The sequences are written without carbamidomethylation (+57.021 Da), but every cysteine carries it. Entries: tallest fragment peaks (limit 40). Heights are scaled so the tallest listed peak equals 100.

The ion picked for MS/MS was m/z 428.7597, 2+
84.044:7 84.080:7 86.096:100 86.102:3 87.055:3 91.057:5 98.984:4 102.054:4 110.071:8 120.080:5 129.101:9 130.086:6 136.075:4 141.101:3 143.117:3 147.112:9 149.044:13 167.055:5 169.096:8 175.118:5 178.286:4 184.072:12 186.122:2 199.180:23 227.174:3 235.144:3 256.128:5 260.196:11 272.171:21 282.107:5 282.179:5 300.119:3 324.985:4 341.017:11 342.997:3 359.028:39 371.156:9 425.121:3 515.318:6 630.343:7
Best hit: LLDSPALK (confidence 50%)
Precursor neutral mass: 855.505 Da
Fragment ions: 147.112 y(1) | 260.196 y(2) | 515.318 y(5) | 630.343 y(6) | 227.174 b(2) | 129.101 y(1)-H2O | 130.086 y(1)-NH3 | 199.180 a(2) | 141.101 internal-PA-CO | 169.096 internal-PA | 256.128 internal-SPA | 282.107 internal-DSP-H2O | 282.179 internal-PAL | 300.119 internal-DSP | 371.156 internal-DSPA | 84.080 Imm-K-NH3 | 86.096 Imm-L/I

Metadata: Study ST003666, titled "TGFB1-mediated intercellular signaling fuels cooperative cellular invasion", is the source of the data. The sample analysed here came from Homo sapiens. Recorded for this sample: material: conditioned medium; strain: follower subpopulation. The protease here was trypsin. Mass spectrometer Thermo Orbitrap Fusion Lumos Tribrid, fragmentation HCD.